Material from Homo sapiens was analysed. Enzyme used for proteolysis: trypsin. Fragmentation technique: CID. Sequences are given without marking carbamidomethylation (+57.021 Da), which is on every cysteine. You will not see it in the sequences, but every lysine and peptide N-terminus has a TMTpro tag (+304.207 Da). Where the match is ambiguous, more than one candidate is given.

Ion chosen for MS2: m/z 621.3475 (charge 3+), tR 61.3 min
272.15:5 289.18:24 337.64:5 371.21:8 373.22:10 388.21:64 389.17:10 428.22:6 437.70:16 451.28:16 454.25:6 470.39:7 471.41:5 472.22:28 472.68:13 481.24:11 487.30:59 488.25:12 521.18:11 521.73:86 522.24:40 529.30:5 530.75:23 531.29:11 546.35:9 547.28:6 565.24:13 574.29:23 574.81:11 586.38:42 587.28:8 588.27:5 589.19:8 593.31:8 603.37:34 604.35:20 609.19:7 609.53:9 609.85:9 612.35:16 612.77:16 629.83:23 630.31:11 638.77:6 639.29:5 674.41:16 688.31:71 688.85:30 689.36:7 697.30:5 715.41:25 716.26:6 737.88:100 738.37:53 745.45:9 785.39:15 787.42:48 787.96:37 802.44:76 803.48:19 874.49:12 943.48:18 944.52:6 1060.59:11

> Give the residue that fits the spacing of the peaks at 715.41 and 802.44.
gap=87.03; residue=serine (S); residue mass=87.03

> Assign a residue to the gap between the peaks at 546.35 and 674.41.
The spacing comes out at 128.06. That corresponds to glutamine (Q), residue mass 128.06.

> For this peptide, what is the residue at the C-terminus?
The residue is arginine (R).

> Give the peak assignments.
| m/z | ion |
|---|---|
| 371.21 | y3-NH3 |
| 487.30 | y4 |
| 546.35 | b2 |
| 674.41 | b3 |
| 715.41 | y6 |
| 745.45 | b4 |
| 802.44 | y7 |
| 874.49 | b5 |
| 1060.59 | b7 |

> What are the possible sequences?
1. QLQAESVSEVVVNR [99%]

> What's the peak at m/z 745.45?
m/z 745.45 is due to b4, that is, the first 4 residues (QLQA), charge 1+.